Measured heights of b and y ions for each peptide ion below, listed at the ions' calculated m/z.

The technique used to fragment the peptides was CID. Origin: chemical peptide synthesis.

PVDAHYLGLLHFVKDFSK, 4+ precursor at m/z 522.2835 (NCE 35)
	mz[645.864]=100 <y11^2>
	mz[630.668]=75 <y16^3>
	mz[663.691]=68 <y17^3>
	mz[702.406]=65 <y12^2>
	mz[592.326]=41 <y15^3>
	mz[783.938]=39 <y13^2>
	mz[569.307]=31 <b15^3>
	mz[342.161]=28 <b6^2>
	mz[608.827]=26 <b11^2>
	mz[624.335]=25 <y5>
	mz[406.221]=24 <b11^3>
	mz[504.269]=20 <y8^2>
	mz[381.213]=19 <y3>
	mz[455.243]=16 <b12^3>
	mz[260.629]=14 <b5^2>
	mz[435.740]=13 <y7^2>
	mz[312.155]=12 <b3>
	mz[723.404]=12 <y6>
	mz[398.703]=11 <b7^2>
	mz[870.472]=10 <y7>
	mz[683.315]=9 <b6>
	mz[568.647]=8 <y14^3>
	mz[496.240]=7 <y4>
	mz[483.756]=7 <b9^2>
	mz[197.128]=5 <b2>
	mz[560.811]=5 <y9^2>
	mz[540.298]=5 <b10^2>
	mz[618.330]=5 <b16^3>
	mz[682.362]=5 <b12^2>
	mz[383.193]=5 <b4>
	mz[853.420]=5 <b8>
	mz[853.457]=5 <b15^2>
	mz[1079.588]=5 <b10>
	mz[731.896]=4 <b13^2>
	mz[617.353]=4 <y10^2>
	mz[966.504]=4 <b9>
	mz[852.467]=4 <y14^2>
	mz[427.214]=3 <b8^2>
	mz[488.266]=3 <b13^3>
	mz[468.606]=3 <y12^3>
	mz[795.943]=3 <b14^2>
	mz[796.399]=3 <b7>
	mz[208.783]=3 <y5^3>
	mz[1007.531]=2 <y8>
	mz[887.986]=2 <y15^2>
	mz[234.145]=2 <y2>
	mz[362.205]=1 <y6^2>
	mz[374.210]=1 <y9^3>
	mz[1120.615]=1 <y9>
	mz[945.499]=1 <y16^2>
	mz[926.991]=1 <b16^2>
	mz[191.110]=1 <y3^2>
	mz[336.515]=1 <y8^3>
	mz[1290.720]=1 <y11>
	mz[147.113]=1 <y1>
	mz[1216.647]=1 <b11>
	mz[970.507]=1 <b17^2>
	mz[1233.699]=1 <y10>

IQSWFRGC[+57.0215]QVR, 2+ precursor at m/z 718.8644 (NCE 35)
	mz[619.298]=100 <y5>
	mz[1262.610]=50 <b10>
	mz[662.322]=44 <y10^2>
	mz[662.330]=44 <b5>
	mz[818.431]=41 <b6>
	mz[598.293]=31 <y9^2>
	mz[562.277]=29 <y4>
	mz[1163.542]=28 <b9>
	mz[554.777]=23 <y8^2>
	mz[242.150]=23 <b2>
	mz[274.187]=16 <y2>
	mz[329.182]=15 <b3>
	mz[631.809]=15 <b10^2>
	mz[922.468]=13 <y7>
	mz[402.246]=13 <y3>
	mz[1035.483]=13 <b8>
	mz[875.452]=12 <b7>
	mz[515.261]=10 <b4>
	mz[388.203]=7 <y6^2>
	mz[518.245]=7 <b8^2>
	mz[1195.579]=7 <y9>
	mz[582.274]=5 <b9^2>
	mz[409.719]=4 <b6^2>
	mz[438.230]=3 <b7^2>
	mz[775.399]=3 <y6>
	mz[310.153]=3 <y5^2>
	mz[1108.547]=2 <y8>
	mz[1323.637]=1 <y10>

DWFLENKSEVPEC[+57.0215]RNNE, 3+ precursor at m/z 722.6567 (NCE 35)
	mz[459.690]=100 <y7^2>
	mz[918.373]=61 <y7>
	mz[624.798]=47 <b10^2>
	mz[1248.589]=33 <b10>
	mz[932.928]=30 <y15^2>
	mz[933.446]=30 <b7>
	mz[1149.521]=22 <b9>
	mz[575.264]=19 <b9^2>
	mz[802.852]=17 <y13^2>
	mz[859.394]=14 <y14^2>
	mz[692.278]=14 <y5>
	mz[509.225]=11 <y8^2>
	mz[691.309]=10 <b5>
	mz[673.325]=9 <b11^2>
	mz[738.331]=8 <y12^2>
	mz[617.262]=8 <y10^2>
	mz[302.114]=6 <b2>
	mz[1009.955]=6 <b16^2>
	mz[1017.442]=6 <y8>
	mz[821.321]=6 <y6>
	mz[562.266]=6 <b4>
	mz[681.309]=5 <y11^2>
	mz[449.182]=5 <b3>
	mz[952.933]=4 <b15^2>
	mz[510.743]=4 <b8^2>
	mz[817.861]=4 <b13^2>
	mz[532.247]=4 <y4>
	mz[805.352]=3 <b6>
	mz[895.912]=3 <b14^2>
	mz[376.146]=2 <y3>
	mz[467.227]=2 <b7^2>
	mz[262.103]=2 <y2>
	mz[1020.479]=1 <b8>
	mz[411.164]=1 <y6^2>
	mz[1146.484]=1 <y9>
	mz[1233.516]=1 <y10>
	mz[1474.685]=1 <b12>

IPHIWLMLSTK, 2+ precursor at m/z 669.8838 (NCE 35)
	mz[564.815]=100 <y9^2>
	mz[878.480]=18 <y7>
	mz[613.342]=14 <y10^2>
	mz[647.366]=6 <b5>
	mz[692.401]=6 <y6>
	mz[991.565]=5 <y8>
	mz[579.317]=4 <y5>
	mz[1128.623]=3 <y9>
	mz[446.249]=3 <b7^2>
	mz[461.287]=2 <b4>
	mz[348.203]=2 <b3>
	mz[448.277]=2 <y4>
	mz[760.450]=1 <b6>
	mz[1004.575]=1 <b8>
	mz[335.193]=1 <y3>
	mz[1192.655]=1 <b10>
	mz[502.791]=1 <b8^2>
	mz[891.491]=1 <b7>
	mz[1091.607]=1 <b9>
	mz[496.286]=1 <y8^2>
	mz[248.160]=1 <y2>
	mz[1225.676]=1 <y10>
	mz[211.144]=1 <b2>
	mz[290.162]=1 <y5^2>
	mz[324.187]=1 <b5^2>

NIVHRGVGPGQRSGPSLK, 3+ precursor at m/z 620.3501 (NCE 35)
	mz[816.458]=100 <y16^2>
	mz[856.969]=58 <b17^2>
	mz[766.924]=41 <y15^2>
	mz[800.427]=21 <b16^2>
	mz[542.299]=12 <y11^2>
	mz[698.394]=9 <y14^2>
	mz[513.788]=7 <y10^2>
	mz[588.335]=7 <y6>
	mz[228.134]=5 <b2>
	mz[833.474]=4 <b8>
	mz[744.436]=4 <y7>
	mz[776.453]=4 <b7>
	mz[327.203]=4 <b3>
	mz[388.730]=3 <b7^2>
	mz[636.358]=3 <b12^2>
	mz[494.278]=3 <b10^2>
	mz[873.000]=3 <y17^2>
	mz[708.384]=3 <b14^2>
	mz[501.303]=2 <y5>
	mz[756.911]=2 <b15^2>
	mz[1083.591]=2 <y11>
	mz[464.262]=2 <b4>
	mz[417.241]=2 <b8^2>
	mz[465.262]=2 <y9^2>
	mz[1026.569]=1 <y10>
	mz[444.282]=1 <y4>
	mz[677.384]=1 <b6>
	mz[260.197]=1 <y2>
	mz[872.495]=1 <y8>
	mz[339.196]=1 <b6^2>
	mz[930.527]=1 <b9>
	mz[929.516]=1 <y9>
	mz[294.671]=1 <y6^2>
	mz[347.229]=1 <y3>
	mz[1239.680]=1 <y13>
	mz[987.548]=1 <b10>
	mz[251.155]=1 <y5^2>
	mz[372.722]=1 <y7^2>
	mz[1115.607]=1 <b11>
	mz[1182.659]=1 <y12>

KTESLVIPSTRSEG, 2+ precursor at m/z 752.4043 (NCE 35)
	mz[733.348]=100 <y7>
	mz[846.432]=45 <y8>
	mz[771.461]=40 <b7>
	mz[945.500]=32 <y9>
	mz[658.377]=21 <b6>
	mz[714.888]=11 <b13^2>
	mz[1375.706]=9 <y13>
	mz[1145.616]=9 <y11>
	mz[559.309]=8 <b5>
	mz[1274.659]=7 <y12>
	mz[1058.584]=5 <y10>
	mz[606.851]=3 <b11^2>
	mz[636.295]=3 <y6>
	mz[650.367]=2 <b12^2>
	mz[359.193]=1 <b3>
	mz[868.514]=1 <b8>
	mz[549.263]=1 <y5>
	mz[688.357]=1 <y13^2>
	mz[448.215]=1 <y4>
	mz[637.833]=1 <y12^2>
	mz[446.225]=1 <b4>
	mz[230.150]=1 <b2>
	mz[1056.594]=1 <b10>
	mz[955.546]=1 <b9>
	mz[386.234]=1 <b7^2>
	mz[1299.727]=1 <b12>
	mz[478.277]=1 <b9^2>
	mz[573.312]=1 <y11^2>
	mz[473.254]=1 <y9^2>
	mz[367.177]=1 <y7^2>
	mz[1212.695]=1 <b11>
	mz[292.114]=1 <y3>

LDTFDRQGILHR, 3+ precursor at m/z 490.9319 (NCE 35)
	mz[621.839]=100 <y10^2>
	mz[571.315]=25 <y9^2>
	mz[425.262]=19 <y3>
	mz[229.118]=12 <b2>
	mz[523.767]=7 <b9^2>
	mz[595.367]=5 <y5>
	mz[312.178]=4 <y2>
	mz[467.225]=4 <b8^2>
	mz[330.166]=4 <b3>
	mz[175.119]=3 <y1>
	mz[538.346]=3 <y4>
	mz[213.135]=3 <y3^2>
	mz[477.234]=2 <b4>
	mz[648.838]=2 <b11^2>
	mz[592.261]=2 <b5>
	mz[438.714]=2 <b7^2>
	mz[298.187]=2 <y5^2>
	mz[723.426]=1 <y6>
	mz[933.442]=1 <b8>
	mz[374.685]=1 <b6^2>
	mz[748.362]=1 <b6>
	mz[580.309]=1 <b10^2>
	mz[362.217]=1 <y6^2>
	mz[876.421]=1 <b7>
	mz[269.677]=1 <y4^2>
	mz[1046.526]=1 <b9>
	mz[156.593]=1 <y2^2>
	mz[879.527]=1 <y7>
	mz[1141.623]=1 <y9>
	mz[1159.611]=1 <b10>
	mz[994.554]=1 <y8>

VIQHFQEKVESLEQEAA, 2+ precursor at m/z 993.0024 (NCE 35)
	mz[948.479]=100 <b16^2>
	mz[912.960]=71 <b15^2>
	mz[1238.653]=37 <b10>
	mz[848.439]=31 <b14^2>
	mz[1438.769]=30 <b12>
	mz[882.447]=24 <b7>
	mz[1567.812]=22 <b13>
	mz[1109.610]=15 <b9>
	mz[753.404]=14 <b6>
	mz[625.346]=11 <b5>
	mz[1010.542]=10 <b8>
	mz[1103.558]=10 <y10>
	mz[1325.685]=9 <b11>
	mz[822.897]=8 <y14^2>
	mz[1507.728]=8 <y13>
	mz[876.395]=7 <y8>
	mz[1232.600]=7 <y11>
	mz[1360.659]=6 <y12>
	mz[975.463]=6 <y9>
	mz[886.926]=6 <y15^2>
	mz[784.409]=6 <b13^2>
	mz[943.468]=5 <y16^2>
	mz[754.367]=5 <y13^2>
	mz[478.277]=4 <b4>
	mz[747.352]=4 <y7>
	mz[719.888]=4 <b12^2>
	mz[418.193]=4 <y4>
	mz[1644.786]=4 <y14>
	mz[547.236]=4 <y5>
	mz[660.320]=2 <y6>
	mz[552.283]=2 <y10^2>
	mz[619.830]=2 <b10^2>
	mz[663.346]=1 <b11^2>
	mz[1695.870]=1 <b14>
	mz[341.218]=1 <b3>
	mz[555.309]=1 <b9^2>
	mz[290.135]=1 <y3>
	mz[1772.845]=1 <y15>
	mz[1824.913]=1 <b15>

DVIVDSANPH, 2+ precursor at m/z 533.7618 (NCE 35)
	mz[426.714]=100 <y8^2>
	mz[427.255]=100 <b4>
	mz[739.337]=100 <y7>
	mz[640.269]=90 <y6>
	mz[328.187]=56 <b3>
	mz[852.421]=46 <y8>
	mz[525.242]=35 <y5>
	mz[215.103]=30 <b2>
	mz[367.172]=30 <y3>
	mz[700.351]=26 <b7>
	mz[814.394]=17 <b8>
	mz[438.210]=15 <y4>
	mz[253.130]=13 <y2>
	mz[629.314]=11 <b6>
	mz[542.282]=4 <b5>
	mz[156.077]=3 <y1>
	mz[476.248]=2 <y9^2>
	mz[911.447]=1 <b9>
	mz[370.172]=1 <y7^2>
	mz[320.638]=1 <y6^2>

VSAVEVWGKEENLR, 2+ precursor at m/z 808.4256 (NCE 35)
	mz[1031.527]=100 <y8>
	mz[845.448]=85 <y7>
	mz[1130.595]=34 <y9>
	mz[660.331]=30 <y5>
	mz[1259.638]=27 <y10>
	mz[715.375]=23 <y12^2>
	mz[679.857]=21 <y11^2>
	mz[771.404]=20 <b7>
	mz[788.426]=17 <y6>
	mz[531.289]=16 <y4>
	mz[758.891]=16 <y13^2>
	mz[486.256]=15 <b5>
	mz[630.323]=11 <y10^2>
	mz[1085.563]=10 <b10>
	mz[585.324]=9 <b6>
	mz[828.425]=7 <b8>
	mz[402.246]=6 <y3>
	mz[516.267]=6 <y8^2>
	mz[565.801]=6 <y9^2>
	mz[258.145]=5 <b3>
	mz[1214.605]=4 <b11>
	mz[423.227]=3 <y7^2>
	mz[956.520]=3 <b9>
	mz[288.203]=3 <y2>
	mz[1441.732]=3 <b13>
	mz[1358.706]=3 <y11>
	mz[1328.648]=2 <b12>
	mz[543.285]=2 <b10^2>
	mz[357.213]=2 <b4>
	mz[1429.743]=1 <y12>
	mz[1516.775]=1 <y13>

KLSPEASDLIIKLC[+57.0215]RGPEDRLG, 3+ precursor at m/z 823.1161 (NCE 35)
	mz[1070.065]=100 <y19^2>
	mz[1113.581]=90 <y20^2>
	mz[1170.123]=42 <y21^2>
	mz[743.368]=32 <y7>
	mz[957.017]=21 <y17^2>
	mz[713.383]=17 <b7>
	mz[1062.062]=12 <b19^2>
	mz[921.499]=11 <y16^2>
	mz[1021.539]=11 <y18^2>
	mz[784.939]=10 <b14^2>
	mz[345.224]=7 <y3>
	mz[1004.548]=5 <b18^2>
	mz[707.385]=5 <y12^2>
	mz[763.927]=5 <y13^2>
	mz[460.251]=4 <y4>
	mz[877.983]=3 <y15^2>
	mz[329.218]=3 <b3>
	mz[1295.757]=2 <b12>
	mz[1054.578]=2 <b10>
	mz[686.347]=2 <y6>
	mz[530.254]=2 <y9^2>
	mz[704.924]=2 <b13^2>
	mz[941.494]=2 <b9>
	mz[650.843]=2 <y11^2>
	mz[471.251]=2 <b9^2>
	mz[586.796]=2 <y10^2>
	mz[862.990]=2 <b15^2>
	mz[648.382]=1 <b12^2>
	mz[555.314]=1 <b5>
	mz[1172.584]=1 <y10>
	mz[899.469]=1 <y8>
	mz[1167.662]=1 <b11>
	mz[1059.500]=1 <y9>
	mz[242.186]=1 <b2>
	mz[626.351]=1 <b6>
	mz[828.410]=1 <b8>
	mz[584.335]=1 <b11^2>
	mz[891.501]=1 <b16^2>
	mz[1300.679]=1 <y11>
	mz[426.271]=1 <b4>
	mz[589.294]=1 <y5>
	mz[372.188]=1 <y7^2>
	mz[450.238]=1 <y8^2>
	mz[357.195]=1 <b7^2>
	mz[1568.872]=1 <b14>
	mz[1196.655]=1 <b21^2>
	mz[295.151]=1 <y5^2>
	mz[1413.763]=1 <y12>
	mz[1408.841]=1 <b13>
	mz[278.160]=1 <b5^2>

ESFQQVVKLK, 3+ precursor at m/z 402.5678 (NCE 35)
	mz[357.747]=100 <y6^2>
	mz[421.777]=37 <y7^2>
	mz[495.311]=18 <y8^2>
	mz[293.718]=17 <y5^2>
	mz[217.082]=11 <b2>
	mz[388.292]=11 <y3>
	mz[620.267]=7 <b5>
	mz[194.650]=6 <y3^2>
	mz[530.295]=6 <b9^2>
	mz[244.184]=5 <y4^2>
	mz[364.150]=5 <b3>
	mz[487.360]=4 <y4>
	mz[538.827]=4 <y9^2>
	mz[586.429]=4 <y5>
	mz[260.197]=3 <y2>
	mz[147.113]=2 <y1>
	mz[492.209]=1 <b4>
	mz[719.336]=1 <b6>
	mz[818.404]=1 <b7>
	mz[714.487]=1 <y6>